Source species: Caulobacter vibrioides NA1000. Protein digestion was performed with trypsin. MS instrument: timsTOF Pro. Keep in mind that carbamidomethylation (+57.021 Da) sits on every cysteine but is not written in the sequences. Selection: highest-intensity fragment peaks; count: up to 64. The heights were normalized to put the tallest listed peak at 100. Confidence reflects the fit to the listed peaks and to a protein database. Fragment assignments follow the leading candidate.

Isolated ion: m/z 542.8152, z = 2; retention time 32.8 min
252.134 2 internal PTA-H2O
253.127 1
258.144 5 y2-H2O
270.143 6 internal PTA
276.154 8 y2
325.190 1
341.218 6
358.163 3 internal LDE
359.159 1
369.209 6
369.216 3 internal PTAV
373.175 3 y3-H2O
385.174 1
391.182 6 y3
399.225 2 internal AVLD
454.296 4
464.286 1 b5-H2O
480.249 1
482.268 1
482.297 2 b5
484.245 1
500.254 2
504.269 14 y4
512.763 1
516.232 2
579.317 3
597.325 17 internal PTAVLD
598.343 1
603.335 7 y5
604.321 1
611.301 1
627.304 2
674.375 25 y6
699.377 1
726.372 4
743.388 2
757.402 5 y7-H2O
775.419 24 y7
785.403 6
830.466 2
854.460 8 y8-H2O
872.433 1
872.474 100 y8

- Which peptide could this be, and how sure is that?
  VIPTAVLDEK
Est. probability: 99%

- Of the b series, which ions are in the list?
  b5.